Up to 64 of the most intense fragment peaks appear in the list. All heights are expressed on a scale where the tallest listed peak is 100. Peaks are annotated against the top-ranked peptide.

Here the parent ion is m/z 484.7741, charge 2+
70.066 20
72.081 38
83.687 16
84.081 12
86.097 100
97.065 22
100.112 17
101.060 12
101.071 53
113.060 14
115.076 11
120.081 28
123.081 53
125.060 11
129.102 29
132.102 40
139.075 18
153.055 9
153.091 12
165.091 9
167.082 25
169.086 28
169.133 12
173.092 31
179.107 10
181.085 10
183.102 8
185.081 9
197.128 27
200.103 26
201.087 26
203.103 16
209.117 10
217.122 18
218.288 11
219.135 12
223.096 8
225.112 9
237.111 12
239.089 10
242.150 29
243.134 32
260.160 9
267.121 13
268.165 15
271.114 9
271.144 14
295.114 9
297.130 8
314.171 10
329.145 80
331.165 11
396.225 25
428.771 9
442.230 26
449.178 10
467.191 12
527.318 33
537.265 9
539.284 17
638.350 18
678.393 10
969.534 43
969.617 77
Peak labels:
ion	m/z
imm(P)	70.07
imm(V)	72.08
imm(L/I)	86.10
imm(Q)	101.07
y1	132.10
a2	173.09
b2	201.09
y2-18	242.15
y2-17	243.13
y2	260.16
internal-PVA	268.17
y3-17	314.17
b3	329.15
internal-PVAQ	396.23
b4	442.23
y5	527.32
b5	539.28
b6	638.35
Top hit: AEQLPVAQI (99%)
Chemical formula: C43H73N11O14
Calculated monoisotopic mass: 967.5338 Da
Share of listed intensity explained: 44%
Backbone bonds with an ion: 7 of 8
Source protein: GPI-anchor transamidase (PIGK, Q92643)
Organism: Homo sapiens
Measured neutral mass: 967.534 Da
Stretches of unproven order: A1-E2

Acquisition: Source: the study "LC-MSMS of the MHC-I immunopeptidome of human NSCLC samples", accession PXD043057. Origin (species): Homo sapiens. Recorded for this sample: material: lung tumor tissue; clinical group: non-small cell lung carcinoma; extract: MHC class I immunoprecipitation (W6/32), eluted peptides. Undigested sample; no protease applied. These spectra were measured on orbitrap.